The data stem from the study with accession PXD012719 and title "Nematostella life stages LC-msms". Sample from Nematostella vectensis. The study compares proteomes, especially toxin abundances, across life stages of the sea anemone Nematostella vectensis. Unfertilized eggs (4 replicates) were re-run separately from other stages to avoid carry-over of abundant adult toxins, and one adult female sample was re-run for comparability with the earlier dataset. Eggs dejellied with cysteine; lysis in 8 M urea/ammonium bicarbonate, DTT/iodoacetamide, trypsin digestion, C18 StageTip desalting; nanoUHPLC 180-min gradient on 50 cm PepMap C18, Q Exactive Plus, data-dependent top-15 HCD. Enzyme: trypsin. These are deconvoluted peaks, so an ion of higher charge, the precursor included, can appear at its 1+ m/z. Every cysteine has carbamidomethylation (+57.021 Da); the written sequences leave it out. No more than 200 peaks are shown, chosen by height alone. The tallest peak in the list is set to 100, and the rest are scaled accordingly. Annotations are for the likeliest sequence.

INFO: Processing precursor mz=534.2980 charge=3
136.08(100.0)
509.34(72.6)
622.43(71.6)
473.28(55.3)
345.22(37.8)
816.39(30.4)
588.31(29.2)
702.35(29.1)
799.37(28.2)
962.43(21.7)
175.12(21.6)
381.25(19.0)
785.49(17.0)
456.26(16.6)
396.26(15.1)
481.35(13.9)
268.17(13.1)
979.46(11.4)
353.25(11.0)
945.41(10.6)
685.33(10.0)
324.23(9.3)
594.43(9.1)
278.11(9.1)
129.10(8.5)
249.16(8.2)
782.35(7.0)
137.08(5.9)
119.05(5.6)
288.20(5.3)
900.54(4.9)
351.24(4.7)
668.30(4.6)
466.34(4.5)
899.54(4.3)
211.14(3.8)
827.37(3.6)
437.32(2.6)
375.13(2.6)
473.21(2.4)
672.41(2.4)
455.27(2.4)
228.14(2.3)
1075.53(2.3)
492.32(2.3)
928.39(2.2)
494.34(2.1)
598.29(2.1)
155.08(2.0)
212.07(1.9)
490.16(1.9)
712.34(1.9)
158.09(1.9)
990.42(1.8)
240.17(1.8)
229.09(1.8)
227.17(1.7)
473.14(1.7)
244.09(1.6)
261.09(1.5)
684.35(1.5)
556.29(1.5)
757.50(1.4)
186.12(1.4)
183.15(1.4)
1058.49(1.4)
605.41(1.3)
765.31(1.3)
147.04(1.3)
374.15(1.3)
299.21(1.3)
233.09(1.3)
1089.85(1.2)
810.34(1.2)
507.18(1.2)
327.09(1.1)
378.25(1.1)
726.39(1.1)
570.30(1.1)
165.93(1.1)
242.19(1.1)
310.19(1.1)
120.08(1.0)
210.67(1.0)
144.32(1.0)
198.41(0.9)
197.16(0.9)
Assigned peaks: 136.08 [Imm-Y]; 137.08 [Imm-Y M+1]; 155.08 [internal GP]; 158.09 [y1-NH3]; 175.12 [y1]; 183.15 [internal PL-CO]; 186.12 [b2]; 211.14 [internal PL]; 227.17 [internal LI]; 229.09 [internal NN]; 244.09 [internal DQ]; 268.17 [internal GPL]; 278.11 [internal YN]; 288.20 [y2]; 324.23 [internal PLI]; 345.22 [y3]; 378.25 [b4-H2O]; 381.25 [internal GPLI]; 396.26 [b4]; 437.32 [internal PLII]; 455.27 [y4-H2O]; 456.26 [y4-NH3]; 473.28 [y4]; 481.35 [a5]; 492.32 [b5-NH3]; 507.18 [internal YNND]; 509.34 [b5]; 556.29 [b10-NH3(2+)]; 570.30 [y5-H2O]; 588.31 [y5]; 594.43 [a6]; 605.41 [b6-NH3]; 622.43 [b6]; 684.35 [y6-H2O]; 685.33 [y6-NH3]; 702.35 [y6]; 757.50 [a7]; 785.49 [b7]; 799.37 [y7-NH3]; 816.39 [y7]; 899.54 [b8]; 900.54 [b8 M+1]; 962.43 [y8-NH3]; 979.46 [y8]; 1075.53 [y9-NH3]
Best match: KGPLIIYNNDQGLR [0.99]
Elemental formula: C71H117N21O21
Error: -0.7 ppm
Share of listed intensity explained: 86%
Bonds covered: 11 of 13
Protein: Large ribosomal subunit protein uL4 C-terminal domain-containing protein (NEMVEDRAFT_v1g237610, A7SZ61)
Protein positions: 203-216
Taxon: Nematostella vectensis